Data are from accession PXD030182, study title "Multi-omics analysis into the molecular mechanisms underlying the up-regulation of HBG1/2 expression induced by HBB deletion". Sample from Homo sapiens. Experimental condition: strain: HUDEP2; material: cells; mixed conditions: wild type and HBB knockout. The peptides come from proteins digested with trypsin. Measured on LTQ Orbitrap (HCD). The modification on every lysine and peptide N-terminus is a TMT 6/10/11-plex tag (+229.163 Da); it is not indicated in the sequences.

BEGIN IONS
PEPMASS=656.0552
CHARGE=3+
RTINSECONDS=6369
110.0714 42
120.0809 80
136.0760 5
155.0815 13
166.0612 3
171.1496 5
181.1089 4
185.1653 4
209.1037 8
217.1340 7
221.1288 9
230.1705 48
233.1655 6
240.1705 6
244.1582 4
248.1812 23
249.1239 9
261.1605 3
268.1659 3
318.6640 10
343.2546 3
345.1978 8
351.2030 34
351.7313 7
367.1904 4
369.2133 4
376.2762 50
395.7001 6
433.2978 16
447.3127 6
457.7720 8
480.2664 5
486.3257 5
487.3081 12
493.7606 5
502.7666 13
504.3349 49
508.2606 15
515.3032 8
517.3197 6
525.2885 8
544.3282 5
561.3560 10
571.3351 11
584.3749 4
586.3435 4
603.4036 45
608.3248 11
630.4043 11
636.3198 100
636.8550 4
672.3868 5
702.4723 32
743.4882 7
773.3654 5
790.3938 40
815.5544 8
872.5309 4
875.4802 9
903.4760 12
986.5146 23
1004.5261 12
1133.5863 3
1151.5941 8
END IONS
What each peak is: {"y1 +K": 376.2762, "y2 +Q": 504.3349, "y3 +V": 603.4036, "y4 +V": 702.4723, "y5 +I": 815.5544, "b1 +D": 345.1978, "b2 +Y": 508.2606, "b3 +Q": 636.3198, "b5 +PG": 790.3938, "b6 +I": 903.4760, "b7 +T": 1004.5261, "b8 +F": 1151.5941, "y2-H2O": 486.3257, "y2-NH3": 487.3081, "y2-NH3(2+)": 244.1582, "b5-NH3": 773.3654, "b7-H2O": 986.5146, "b8-H2O": 1133.5863, "a2": 480.2664, "a3": 608.3248, "a6": 875.4802, "int. PG": 155.0815, "int. TF-CO": 221.1288, "int. FI-CO": 233.1655, "int. TF": 249.1239, "int. FI": 261.1605, "int. PGI": 268.1659, "int. PGIT": 369.2133, "Imm-F": 120.0809, "Imm-Y": 136.0760, "intact tag": 230.1705}
Candidate: DYQPGITFIVVQK (prob. 0.99)
Modifications: only the fixed ones | Formula: C87[13C]8H150N18[15N]2O24 | Theoretical neutral mass: 1965.1341 Da | Intensity explained: 68% | Protein: Protein argonaute-2 (AGO2, Q9UKV8)